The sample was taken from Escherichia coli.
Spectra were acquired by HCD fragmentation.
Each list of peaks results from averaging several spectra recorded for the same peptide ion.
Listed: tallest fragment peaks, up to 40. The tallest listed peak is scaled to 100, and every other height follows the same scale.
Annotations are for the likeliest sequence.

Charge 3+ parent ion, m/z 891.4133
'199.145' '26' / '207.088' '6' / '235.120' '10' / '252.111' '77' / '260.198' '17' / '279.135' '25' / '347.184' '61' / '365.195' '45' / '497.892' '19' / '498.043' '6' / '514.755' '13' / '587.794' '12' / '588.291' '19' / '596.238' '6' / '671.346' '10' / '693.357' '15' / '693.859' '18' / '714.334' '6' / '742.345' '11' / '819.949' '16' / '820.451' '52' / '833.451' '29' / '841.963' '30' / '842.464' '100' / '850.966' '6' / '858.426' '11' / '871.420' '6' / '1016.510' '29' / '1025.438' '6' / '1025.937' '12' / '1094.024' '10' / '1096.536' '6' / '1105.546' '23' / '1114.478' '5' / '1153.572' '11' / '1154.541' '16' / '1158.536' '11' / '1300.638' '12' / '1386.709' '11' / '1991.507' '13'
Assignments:
y2+ +IK: 260.198
y8+: 833.451
y11+ +GGS(ph): 1114.478
y21++: 1154.541
b2+ +HN: 252.111
b3+ +L: 365.195
b6+ +PHN(deam): 714.334
b9++ +SLN: 514.755
b10++ +F: 588.291
y11-H3PO4+: 1016.510
y12-H3PO4+: 1153.572
y13-H3PO4+: 1300.638
y21-H3PO4++: 1105.546
b3-H2O+: 347.184
b10-NH3+: 1158.536
b16-H3PO4++: 871.420
internal PH: 235.120
Top hit: HNLPHN(deam)SLNFVFHGGS(ph)GSTAQEIK (85%)
Calculated monoisotopic mass: 2671.2180 Da; Share of listed intensity explained: 48%; Backbone bonds with an ion: 8 of 23; Protein match: Fructose-bisphosphate aldolase class 2 (fbaA, P0AB71); Residues: 253-276; Residues whose order the peaks leave open: H1-N2, P4-N6, S7-N9, V11-H13, G14-S16, G17-E22, I23-K24